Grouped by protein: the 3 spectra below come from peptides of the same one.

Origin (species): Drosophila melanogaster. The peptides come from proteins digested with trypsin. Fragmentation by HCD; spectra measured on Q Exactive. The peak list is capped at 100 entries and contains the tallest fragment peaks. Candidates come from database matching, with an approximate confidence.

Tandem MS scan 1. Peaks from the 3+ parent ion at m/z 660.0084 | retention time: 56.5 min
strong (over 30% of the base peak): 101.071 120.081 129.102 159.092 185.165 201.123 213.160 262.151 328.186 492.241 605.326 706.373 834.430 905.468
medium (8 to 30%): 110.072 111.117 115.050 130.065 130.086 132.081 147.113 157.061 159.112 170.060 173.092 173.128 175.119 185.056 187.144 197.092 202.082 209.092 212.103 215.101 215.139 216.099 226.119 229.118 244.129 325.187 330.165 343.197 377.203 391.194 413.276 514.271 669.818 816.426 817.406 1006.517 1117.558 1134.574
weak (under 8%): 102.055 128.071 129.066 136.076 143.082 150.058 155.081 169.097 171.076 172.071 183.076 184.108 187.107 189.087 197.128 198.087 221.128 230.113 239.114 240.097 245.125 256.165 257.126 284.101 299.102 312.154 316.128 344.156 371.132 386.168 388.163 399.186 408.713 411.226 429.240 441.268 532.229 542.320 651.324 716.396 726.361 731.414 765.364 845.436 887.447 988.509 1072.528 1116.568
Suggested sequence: IVDITSSQQTAQTLTESR
Probability: 99%
Peak assignments:
175.119: y1 +R
262.151: y2 +S
391.194: y3 +E
492.241: y4 +T
605.326: y5 +L
706.373: y6 +T
834.430: y7 +Q
905.468: y8 +A
1006.517: y9 +T
1134.574: y10 +Q
213.160: b2 +IV
328.186: b3 +D
441.268: b4 +I
542.320: b5 +T
245.125: y2-NH3
816.426: y7-H2O
817.406: y7-NH3
408.713: y7-H2O++
988.509: y9-H2O
1116.568: y10-H2O
1117.558: y10-NH3
185.165: a2
413.276: a4
155.081: internal TA-H2O
171.076: internal TS-H2O
173.092: internal TA
187.107: internal VD-CO
187.144: internal IT-CO
189.087: internal TS
197.128: internal IT-H2O
198.087: internal SQ-H2O
201.123: internal DI-CO
212.103: internal QT-H2O
215.101: internal VD
215.139: internal IT
216.099: internal SQ
229.118: internal DI
230.113: internal QT
257.126: internal QQ
312.154: internal DIT-H2O
325.187: internal QTL-H2O
330.165: internal DIT
343.197: internal QTL
344.156: internal SQQ
101.071: imm(Q)
102.055: imm(E)

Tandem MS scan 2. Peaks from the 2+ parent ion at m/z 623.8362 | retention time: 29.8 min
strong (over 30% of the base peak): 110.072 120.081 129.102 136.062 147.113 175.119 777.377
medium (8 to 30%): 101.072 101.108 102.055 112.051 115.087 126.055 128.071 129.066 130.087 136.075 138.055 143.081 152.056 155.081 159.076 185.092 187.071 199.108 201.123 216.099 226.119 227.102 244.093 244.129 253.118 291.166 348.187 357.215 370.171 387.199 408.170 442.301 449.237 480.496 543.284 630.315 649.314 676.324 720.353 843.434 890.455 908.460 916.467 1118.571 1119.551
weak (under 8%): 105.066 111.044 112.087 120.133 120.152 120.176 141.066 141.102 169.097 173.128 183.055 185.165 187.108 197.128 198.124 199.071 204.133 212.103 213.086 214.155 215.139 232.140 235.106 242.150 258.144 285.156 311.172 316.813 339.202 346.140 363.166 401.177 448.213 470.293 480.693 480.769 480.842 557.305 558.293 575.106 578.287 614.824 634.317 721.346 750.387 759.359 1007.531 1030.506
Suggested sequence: KDILGAAETGSGK
Probability: 99%
Peak assignments:
147.113: y1 +K
204.133: y2 +G
291.166: y3 +S
348.187: y4 +G
449.237: y5 +T
578.287: y6 +E
649.314: y7 +A
720.353: y8 +A
777.377: y9 +G
890.455: y10 +L
1118.571: y12 +DI
244.129: b2 +KD
357.215: b3 +I
470.293: b4 +L
129.102: y1-H2O
130.087: y1-NH3
187.108: y2-NH3
759.359: y9-H2O
226.119: b2-H2O
227.102: b2-NH3
339.202: b3-H2O
101.108: a1
442.301: a4
614.824: prec-H2O++
242.150: internal LGA
102.055: imm(E)

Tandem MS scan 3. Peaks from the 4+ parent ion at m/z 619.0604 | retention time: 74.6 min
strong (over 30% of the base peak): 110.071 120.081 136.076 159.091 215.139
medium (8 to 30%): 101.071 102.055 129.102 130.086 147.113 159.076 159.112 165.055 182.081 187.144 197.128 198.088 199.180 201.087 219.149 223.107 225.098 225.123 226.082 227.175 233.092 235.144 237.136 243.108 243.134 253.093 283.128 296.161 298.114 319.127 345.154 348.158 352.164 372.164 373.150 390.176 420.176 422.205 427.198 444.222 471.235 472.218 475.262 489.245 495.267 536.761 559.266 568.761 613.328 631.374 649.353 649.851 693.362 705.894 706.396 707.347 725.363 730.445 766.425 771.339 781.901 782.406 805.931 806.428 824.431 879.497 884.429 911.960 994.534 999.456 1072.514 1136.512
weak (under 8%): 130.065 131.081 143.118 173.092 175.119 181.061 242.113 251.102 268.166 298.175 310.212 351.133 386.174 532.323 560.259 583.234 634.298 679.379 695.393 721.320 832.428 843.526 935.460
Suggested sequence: QNFVYSATLTLVHDLPDHM[+15.9949]QK
Probability: 99%
Peak assignments:
147.113: y1 +K
422.205: y3 +M[+15.9949]Q
559.266: y4 +H
771.339: y6 +PD
386.174: y6++
884.429: y7 +L
999.456: y8 +D
1136.512: y9 +H
568.761: y9++
725.363: y12++ +TLV
781.901: y13++ +L
832.428: y14++ +T
243.108: b2 +QN
390.176: b3 +F
489.245: b4 +V
129.102: y1-H2O
130.086: y1-NH3
495.267: y4-CH4SO
707.347: y6-CH4SO
935.460: y8-CH4SO
1072.514: y9-CH4SO
536.761: y9-CH4SO++
693.362: y12-CH4SO++
225.098: b2-H2O
226.082: b2-NH3
372.164: b3-H2O
373.150: b3-NH3
471.235: b4-H2O
472.218: b4-NH3
634.298: b5-H2O
101.071: a1
352.164: internal VHD
110.071: imm(H)
120.081: imm(F)
136.076: imm(Y)
782.406: y13++ isotope

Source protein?
ATP-dependent RNA helicase (cg9143, Q6NQY9).

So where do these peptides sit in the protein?
KDILGAAETGSGK (254-266), QNFVYSATLTLVHDLPDHMQK (456-476), IVDITSSQQTAQTLTESR (508-525).

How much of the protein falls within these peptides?
Residues covered: 52; residues in the protein: 813; coverage: 6%.